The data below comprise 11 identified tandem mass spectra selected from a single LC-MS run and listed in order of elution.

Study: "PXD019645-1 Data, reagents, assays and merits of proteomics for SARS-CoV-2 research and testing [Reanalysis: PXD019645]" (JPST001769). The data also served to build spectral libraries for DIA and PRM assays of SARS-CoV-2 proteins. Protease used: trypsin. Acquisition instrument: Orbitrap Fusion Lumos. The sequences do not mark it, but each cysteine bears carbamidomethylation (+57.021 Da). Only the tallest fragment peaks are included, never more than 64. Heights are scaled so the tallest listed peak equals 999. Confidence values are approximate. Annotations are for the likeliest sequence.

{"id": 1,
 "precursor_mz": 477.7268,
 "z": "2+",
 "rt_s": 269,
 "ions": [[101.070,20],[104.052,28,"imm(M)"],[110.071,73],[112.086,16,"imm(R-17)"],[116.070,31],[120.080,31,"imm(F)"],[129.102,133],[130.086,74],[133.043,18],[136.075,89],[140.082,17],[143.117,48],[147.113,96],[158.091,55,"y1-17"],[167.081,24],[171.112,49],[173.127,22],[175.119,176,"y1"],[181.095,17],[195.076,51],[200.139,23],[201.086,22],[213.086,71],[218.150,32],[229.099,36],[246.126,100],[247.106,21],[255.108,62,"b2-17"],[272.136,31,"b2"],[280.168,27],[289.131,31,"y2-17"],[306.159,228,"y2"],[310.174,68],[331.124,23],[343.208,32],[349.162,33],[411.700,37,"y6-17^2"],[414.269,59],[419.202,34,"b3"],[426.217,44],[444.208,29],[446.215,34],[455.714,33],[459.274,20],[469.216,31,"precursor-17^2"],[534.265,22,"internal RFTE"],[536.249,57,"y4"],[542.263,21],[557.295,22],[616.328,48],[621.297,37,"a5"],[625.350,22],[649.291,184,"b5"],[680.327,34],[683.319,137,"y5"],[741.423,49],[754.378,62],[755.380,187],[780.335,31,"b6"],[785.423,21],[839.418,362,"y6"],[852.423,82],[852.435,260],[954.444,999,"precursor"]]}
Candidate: DRFTEMR
Estimated probability: 99%

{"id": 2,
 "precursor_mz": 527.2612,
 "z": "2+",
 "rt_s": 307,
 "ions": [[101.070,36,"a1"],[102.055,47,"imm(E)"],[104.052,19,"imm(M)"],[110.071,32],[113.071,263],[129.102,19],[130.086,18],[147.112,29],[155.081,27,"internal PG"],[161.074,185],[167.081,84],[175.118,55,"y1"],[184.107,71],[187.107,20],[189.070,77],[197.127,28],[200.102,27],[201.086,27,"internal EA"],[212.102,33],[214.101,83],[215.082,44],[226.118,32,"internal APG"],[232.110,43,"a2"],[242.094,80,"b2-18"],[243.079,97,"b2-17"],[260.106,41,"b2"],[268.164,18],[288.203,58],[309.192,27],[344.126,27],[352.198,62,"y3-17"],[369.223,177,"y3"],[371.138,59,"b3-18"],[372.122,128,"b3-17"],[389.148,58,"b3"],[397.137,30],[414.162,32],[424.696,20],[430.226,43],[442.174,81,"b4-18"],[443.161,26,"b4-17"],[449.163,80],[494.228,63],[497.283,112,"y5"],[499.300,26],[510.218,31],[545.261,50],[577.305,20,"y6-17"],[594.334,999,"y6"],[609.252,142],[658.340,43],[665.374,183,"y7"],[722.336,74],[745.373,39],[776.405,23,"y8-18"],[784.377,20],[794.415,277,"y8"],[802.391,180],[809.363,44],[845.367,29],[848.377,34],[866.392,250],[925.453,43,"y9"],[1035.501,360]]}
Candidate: QMEAPGAPPR
Estimated probability: 99%

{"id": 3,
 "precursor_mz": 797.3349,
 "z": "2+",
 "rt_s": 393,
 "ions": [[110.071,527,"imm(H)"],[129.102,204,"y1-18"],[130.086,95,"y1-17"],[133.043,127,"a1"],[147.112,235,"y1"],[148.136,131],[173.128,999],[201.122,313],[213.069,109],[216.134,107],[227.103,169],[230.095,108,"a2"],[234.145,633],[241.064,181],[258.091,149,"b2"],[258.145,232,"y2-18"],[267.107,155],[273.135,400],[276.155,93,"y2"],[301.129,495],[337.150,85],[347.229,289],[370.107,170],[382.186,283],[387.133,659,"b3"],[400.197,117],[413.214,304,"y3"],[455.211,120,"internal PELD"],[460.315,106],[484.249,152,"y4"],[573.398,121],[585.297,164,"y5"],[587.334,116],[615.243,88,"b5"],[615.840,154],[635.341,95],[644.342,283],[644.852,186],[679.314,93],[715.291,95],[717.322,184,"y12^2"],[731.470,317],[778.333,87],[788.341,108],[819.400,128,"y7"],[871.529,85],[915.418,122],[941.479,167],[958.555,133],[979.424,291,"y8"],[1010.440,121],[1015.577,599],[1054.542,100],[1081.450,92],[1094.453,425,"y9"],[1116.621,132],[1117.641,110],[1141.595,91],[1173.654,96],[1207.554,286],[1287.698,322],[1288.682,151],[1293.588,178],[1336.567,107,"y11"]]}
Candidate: CPELDCSFTAHEK
Estimated probability: 99%

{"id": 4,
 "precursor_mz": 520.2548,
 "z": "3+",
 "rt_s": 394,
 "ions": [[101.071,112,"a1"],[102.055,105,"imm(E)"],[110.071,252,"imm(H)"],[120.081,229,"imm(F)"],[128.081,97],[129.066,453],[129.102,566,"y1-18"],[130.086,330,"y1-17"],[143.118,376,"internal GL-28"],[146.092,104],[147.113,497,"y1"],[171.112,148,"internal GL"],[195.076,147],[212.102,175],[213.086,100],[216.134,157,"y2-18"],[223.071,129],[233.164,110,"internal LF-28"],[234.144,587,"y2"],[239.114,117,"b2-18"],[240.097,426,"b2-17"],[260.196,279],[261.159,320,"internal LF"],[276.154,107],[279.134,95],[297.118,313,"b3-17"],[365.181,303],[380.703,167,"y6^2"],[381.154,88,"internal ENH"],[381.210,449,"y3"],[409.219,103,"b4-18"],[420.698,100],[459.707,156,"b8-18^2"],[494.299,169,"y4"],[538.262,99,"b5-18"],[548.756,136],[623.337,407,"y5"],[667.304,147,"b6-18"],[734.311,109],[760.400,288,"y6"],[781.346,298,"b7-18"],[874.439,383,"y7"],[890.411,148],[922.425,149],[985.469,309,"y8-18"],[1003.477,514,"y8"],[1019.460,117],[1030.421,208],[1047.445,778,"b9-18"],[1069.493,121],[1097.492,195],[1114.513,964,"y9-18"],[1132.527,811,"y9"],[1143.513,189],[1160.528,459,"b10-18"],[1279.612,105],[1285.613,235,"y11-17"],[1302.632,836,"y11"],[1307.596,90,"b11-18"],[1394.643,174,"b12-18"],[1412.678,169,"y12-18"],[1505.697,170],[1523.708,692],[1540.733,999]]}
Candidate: QQGLEENHELFSK
Estimated probability: 99%

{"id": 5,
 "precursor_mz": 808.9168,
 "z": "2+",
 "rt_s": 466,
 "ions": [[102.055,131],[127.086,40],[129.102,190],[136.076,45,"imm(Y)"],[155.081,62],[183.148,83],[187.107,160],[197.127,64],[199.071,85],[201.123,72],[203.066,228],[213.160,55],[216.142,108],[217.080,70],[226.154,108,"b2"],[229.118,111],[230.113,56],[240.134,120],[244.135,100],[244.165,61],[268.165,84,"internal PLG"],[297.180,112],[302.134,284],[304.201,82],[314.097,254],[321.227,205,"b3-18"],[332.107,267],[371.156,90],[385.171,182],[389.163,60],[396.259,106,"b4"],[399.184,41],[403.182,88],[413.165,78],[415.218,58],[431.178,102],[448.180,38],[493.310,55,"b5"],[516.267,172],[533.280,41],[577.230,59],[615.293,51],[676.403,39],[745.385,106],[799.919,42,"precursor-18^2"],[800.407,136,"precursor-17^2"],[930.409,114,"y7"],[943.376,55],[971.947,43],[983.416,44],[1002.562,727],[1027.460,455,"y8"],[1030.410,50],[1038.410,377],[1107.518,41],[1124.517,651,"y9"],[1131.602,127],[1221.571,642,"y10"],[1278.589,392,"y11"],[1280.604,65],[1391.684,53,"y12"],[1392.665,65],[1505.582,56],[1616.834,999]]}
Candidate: KPLGPPPPSYTCFR
Estimated probability: 90%

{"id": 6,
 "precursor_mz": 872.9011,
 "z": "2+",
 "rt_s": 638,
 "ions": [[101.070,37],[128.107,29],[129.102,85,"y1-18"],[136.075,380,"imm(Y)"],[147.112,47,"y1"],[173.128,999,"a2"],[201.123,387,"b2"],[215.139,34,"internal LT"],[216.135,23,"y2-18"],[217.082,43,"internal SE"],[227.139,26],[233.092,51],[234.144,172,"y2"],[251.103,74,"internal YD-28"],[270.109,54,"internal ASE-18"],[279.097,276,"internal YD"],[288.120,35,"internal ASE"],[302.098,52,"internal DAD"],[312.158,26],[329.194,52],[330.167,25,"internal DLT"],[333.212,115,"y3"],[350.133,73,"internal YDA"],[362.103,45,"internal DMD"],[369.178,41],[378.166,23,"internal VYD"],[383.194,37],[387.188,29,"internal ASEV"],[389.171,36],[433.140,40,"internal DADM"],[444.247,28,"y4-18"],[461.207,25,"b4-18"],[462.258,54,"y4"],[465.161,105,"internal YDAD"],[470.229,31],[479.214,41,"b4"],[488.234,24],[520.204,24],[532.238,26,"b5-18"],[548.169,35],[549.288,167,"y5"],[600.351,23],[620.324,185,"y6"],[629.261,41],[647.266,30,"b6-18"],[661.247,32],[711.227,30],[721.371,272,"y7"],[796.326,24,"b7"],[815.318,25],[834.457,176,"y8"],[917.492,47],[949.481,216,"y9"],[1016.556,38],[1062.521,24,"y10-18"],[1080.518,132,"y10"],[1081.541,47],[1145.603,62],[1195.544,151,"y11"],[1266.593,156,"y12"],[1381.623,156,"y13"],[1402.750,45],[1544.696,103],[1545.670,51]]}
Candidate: TVYDADMDLTASEVSK
Estimated probability: 99%

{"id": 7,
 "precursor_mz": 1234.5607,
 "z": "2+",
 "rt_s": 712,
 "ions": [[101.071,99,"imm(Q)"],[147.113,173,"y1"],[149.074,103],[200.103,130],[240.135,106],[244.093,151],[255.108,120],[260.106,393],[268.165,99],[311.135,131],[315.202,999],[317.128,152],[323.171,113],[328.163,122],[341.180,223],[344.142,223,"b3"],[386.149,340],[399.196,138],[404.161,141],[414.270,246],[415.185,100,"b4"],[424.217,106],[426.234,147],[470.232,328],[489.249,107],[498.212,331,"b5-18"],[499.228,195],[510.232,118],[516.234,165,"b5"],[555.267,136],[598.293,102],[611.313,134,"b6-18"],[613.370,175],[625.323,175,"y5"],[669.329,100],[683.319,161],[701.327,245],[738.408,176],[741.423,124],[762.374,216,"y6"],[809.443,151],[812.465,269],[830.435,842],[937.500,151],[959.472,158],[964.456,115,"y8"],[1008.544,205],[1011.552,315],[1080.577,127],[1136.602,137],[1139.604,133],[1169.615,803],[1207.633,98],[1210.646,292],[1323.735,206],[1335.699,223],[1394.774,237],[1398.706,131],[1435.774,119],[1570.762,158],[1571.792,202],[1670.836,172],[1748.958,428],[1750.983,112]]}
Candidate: DDIATIETSEQTAEAMHYDISK
Estimated probability: 90%
Probably mixed in: MQGSITTPGSIALAQAQAQAQVPAK (2+), giving 260.106 b2 | 315.202 y3 | 317.128 b3 | 404.161 b4 | 414.270 y4 | 613.370 y6 | 741.423 y7 | 812.465 y8 | 1011.552 y10 | 1323.735 y13 | 1394.774 y14 | 1748.958 y18

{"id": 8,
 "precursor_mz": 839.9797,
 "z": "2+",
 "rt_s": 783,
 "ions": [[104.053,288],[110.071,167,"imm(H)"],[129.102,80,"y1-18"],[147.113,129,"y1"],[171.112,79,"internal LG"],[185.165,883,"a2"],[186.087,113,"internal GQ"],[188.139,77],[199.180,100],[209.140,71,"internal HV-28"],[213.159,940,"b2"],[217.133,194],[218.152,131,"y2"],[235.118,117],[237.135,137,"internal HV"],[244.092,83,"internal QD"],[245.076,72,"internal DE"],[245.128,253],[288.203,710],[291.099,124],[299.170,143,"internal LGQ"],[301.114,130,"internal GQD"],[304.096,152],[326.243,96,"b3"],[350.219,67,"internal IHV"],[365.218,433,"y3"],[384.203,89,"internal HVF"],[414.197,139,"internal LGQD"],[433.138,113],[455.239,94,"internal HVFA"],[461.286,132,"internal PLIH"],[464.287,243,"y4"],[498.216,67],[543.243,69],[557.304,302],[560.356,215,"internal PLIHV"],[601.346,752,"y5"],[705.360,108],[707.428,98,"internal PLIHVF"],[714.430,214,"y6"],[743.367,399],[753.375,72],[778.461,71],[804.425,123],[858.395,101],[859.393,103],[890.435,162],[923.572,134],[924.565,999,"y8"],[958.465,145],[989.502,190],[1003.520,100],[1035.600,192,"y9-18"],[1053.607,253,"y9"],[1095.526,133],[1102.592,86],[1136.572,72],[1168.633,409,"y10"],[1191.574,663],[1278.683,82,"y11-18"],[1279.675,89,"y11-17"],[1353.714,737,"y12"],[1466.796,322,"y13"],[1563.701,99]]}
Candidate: VLLGQDEPLIHVFAK
Estimated probability: 99%

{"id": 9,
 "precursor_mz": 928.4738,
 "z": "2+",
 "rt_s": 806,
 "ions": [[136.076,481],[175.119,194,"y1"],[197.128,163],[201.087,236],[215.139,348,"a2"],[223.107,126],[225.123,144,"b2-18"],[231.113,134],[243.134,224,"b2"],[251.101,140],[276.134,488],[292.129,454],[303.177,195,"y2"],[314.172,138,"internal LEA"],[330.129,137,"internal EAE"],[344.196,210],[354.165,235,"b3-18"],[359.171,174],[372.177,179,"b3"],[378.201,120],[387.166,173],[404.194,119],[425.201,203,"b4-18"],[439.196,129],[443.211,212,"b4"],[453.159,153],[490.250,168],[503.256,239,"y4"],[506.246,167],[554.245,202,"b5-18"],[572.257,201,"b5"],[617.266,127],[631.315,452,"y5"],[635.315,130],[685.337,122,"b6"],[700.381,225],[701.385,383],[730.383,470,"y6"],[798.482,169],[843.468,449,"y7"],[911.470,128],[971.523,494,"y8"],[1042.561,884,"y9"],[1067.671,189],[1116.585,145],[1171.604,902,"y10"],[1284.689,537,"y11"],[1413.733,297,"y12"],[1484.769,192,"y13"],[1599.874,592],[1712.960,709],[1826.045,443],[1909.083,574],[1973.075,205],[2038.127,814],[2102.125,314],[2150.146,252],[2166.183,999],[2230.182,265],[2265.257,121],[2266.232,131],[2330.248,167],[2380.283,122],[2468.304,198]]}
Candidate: ELEAELEAQLVQAEQR
Estimated probability: 99%

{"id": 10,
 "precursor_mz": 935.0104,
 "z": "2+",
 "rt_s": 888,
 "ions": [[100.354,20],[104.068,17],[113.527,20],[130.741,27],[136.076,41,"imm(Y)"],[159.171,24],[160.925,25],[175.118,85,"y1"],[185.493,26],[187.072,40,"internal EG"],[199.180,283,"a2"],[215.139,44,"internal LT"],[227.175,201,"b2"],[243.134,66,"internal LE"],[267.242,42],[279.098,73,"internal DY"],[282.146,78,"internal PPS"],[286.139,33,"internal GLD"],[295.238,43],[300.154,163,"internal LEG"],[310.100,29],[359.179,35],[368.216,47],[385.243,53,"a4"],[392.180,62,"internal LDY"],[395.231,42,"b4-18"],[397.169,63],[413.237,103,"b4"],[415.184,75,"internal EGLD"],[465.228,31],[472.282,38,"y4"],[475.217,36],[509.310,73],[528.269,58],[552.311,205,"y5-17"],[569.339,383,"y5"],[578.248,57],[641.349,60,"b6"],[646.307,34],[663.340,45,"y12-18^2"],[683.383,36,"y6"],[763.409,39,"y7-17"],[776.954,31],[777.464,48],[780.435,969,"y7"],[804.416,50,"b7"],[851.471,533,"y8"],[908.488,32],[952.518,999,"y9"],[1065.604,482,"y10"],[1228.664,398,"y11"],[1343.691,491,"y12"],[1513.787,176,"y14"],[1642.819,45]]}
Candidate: LLEGLDYLTAPNPPSIR
Estimated probability: 99%

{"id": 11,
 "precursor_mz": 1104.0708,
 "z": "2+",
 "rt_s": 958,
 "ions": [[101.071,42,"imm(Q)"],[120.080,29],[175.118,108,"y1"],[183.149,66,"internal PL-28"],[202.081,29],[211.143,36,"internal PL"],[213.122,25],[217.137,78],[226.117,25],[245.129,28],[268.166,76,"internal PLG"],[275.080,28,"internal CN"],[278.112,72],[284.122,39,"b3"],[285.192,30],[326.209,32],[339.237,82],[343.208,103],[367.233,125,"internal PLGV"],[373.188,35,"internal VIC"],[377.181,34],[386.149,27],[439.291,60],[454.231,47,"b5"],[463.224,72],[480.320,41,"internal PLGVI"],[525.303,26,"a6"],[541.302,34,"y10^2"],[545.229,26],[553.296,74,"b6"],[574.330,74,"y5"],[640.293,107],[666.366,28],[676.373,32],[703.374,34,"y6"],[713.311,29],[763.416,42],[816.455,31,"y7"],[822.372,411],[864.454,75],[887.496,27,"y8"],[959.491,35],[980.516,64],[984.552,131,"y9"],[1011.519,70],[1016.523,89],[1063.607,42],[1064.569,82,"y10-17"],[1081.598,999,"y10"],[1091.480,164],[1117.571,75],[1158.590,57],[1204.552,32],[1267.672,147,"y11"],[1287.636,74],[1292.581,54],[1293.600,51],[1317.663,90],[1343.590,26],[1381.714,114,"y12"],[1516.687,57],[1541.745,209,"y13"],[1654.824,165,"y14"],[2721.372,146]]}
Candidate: GEPLGVICNWPPALESALQR
Estimated probability: 99%